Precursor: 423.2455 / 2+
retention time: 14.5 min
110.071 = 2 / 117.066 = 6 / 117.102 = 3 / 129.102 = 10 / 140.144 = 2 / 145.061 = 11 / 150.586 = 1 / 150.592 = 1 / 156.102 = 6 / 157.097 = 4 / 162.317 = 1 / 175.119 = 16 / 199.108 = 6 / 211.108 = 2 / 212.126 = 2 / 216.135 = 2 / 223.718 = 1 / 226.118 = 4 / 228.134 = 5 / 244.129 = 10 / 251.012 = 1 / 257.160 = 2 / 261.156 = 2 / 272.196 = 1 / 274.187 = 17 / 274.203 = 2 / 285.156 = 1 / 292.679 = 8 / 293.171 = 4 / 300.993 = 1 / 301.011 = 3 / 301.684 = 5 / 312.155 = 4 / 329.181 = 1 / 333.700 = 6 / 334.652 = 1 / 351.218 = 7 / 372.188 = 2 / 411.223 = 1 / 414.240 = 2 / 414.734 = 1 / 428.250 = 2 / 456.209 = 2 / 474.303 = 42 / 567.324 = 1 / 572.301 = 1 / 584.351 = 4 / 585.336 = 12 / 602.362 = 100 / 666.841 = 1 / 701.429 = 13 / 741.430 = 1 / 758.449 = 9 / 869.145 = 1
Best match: SGVQK[Lactyl]VR [0.90]
Elemental formula: C35H64N12O12; Calculated monoisotopic mass: 844.4767 Da; Mass error: -0.3 ppm; Intensity explained: 83%; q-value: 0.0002
Fragment ions: a2 117.066; GV-CO internal 129.102; b2 145.061; GV internal 157.097; y1 175.119; a3 216.135; b3-H2O 226.118; VQ internal 228.134; b3 244.129; y2-NH3 257.160; y2 274.187; GVQ internal 285.156; y4-NH3++ 293.171; y4++ 301.684; QK[Lactyl] internal 329.181; y5++ 351.218; b4 372.188; precursor-H2O++ 414.240; precursor-NH3++ 414.734; VQK[Lactyl] internal 428.250; y3 474.303; b5 572.301; y4-H2O 584.351; y4-NH3 585.336; y4 602.362; y5 701.429; y6-NH3 741.430; y6 758.449

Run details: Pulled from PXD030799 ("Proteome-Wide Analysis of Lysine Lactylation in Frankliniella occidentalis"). Species of origin: Frankliniella sp. BIOUG14947-G11. Sample details: material: whole insect; extract: anti-lactyllysine immunoaffinity enrichment. Proteolysis: trypsin. Peptides were fragmented with HCD and the spectra were recorded on Q Exactive HF.